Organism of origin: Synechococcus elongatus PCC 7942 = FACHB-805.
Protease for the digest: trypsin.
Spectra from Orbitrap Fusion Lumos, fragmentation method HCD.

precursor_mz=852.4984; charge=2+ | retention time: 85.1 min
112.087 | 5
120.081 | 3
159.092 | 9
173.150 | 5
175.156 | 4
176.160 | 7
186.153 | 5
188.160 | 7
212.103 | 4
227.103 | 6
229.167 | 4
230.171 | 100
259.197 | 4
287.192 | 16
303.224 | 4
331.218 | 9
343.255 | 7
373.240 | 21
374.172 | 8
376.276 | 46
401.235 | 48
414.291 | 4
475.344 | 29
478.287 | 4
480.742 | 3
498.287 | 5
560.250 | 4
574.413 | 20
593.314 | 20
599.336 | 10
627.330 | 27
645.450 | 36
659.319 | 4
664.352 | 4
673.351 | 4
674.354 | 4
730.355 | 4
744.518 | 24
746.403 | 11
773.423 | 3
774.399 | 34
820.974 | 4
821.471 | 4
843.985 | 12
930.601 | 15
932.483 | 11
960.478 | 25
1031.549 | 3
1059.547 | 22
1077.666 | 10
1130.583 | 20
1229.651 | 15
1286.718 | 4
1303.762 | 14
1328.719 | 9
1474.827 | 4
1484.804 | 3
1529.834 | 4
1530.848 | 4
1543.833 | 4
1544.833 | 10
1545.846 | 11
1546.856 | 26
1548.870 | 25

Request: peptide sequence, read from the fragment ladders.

The precursor, m/z 852.4984 with charge state 2+, has neutral mass 1702.982 Da.

y ladder as read from the C-terminus, with water plus a proton (19.018) as the base:
y1 376.276: +357.258 = K(+229.16)
y2 475.344: +99.068 = V
y3 574.413: +99.069 = V
y4 645.450: +71.037 = A
y5 744.518: +99.068 = V
y6 930.601: +186.083 = W
y7 1077.666: +147.065 = F
y9 1303.762: +226.096 = possibly E + P
Intact peptide (MH+) less the final y ion: 400.23 = possibly G + N, after taking off the terminal +229.16

b ions read from the N-terminal end; the starting point is a proton (1.007):
b1 287.192: +286.185 = G with the terminal +229.16
b2 401.235: +114.043 = N
b3 498.287: +97.052 = P
b4 627.330: +129.043 = E
b5 774.399: +147.069 = F
b6 960.478: +186.079 = W
b7 1059.547: +99.069 = V
b8 1130.583: +71.036 = A
b9 1229.651: +99.068 = V
b10 1328.719: +99.068 = V
MH+ - H2O - last b ion: 357.26 = K(+229.16)

The peptide that matches is [+229.1629]-GNPEFWVAVVK[+229.1629], with a calculated mass of 1702.981 Da.

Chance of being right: 99%
Labelled peaks: y1+ 376.276 | y2+ 475.344 | y3+ 574.413 | y4+ 645.450 | y5+ 744.518 | y6+ 930.601 | y7+ 1077.666 | y9+ 1303.762 | b1+ 287.192 | b2+ 401.235 | b3+ 498.287 | b4+ 627.330 | b5+ 774.399 | b6+ 960.478 | b7+ 1059.547 | b8+ 1130.583 | b9+ 1229.651 | b10+ 1328.719 | a1+ 259.197 | a2+ 373.240 | a4+ 599.336 | a5+ 746.403 | a6+ 932.483 | a7+ 1031.549 | parent-NH3++ 843.985 | int(NP) 212.103 | int(PE) 227.103 | int(PEF) 374.172 | int(PEFW) 560.250 | int(PEFWV) 659.319 | int(PEFWVA) 730.355 | imm F 120.081 | imm W 159.092 | tag ion 230.171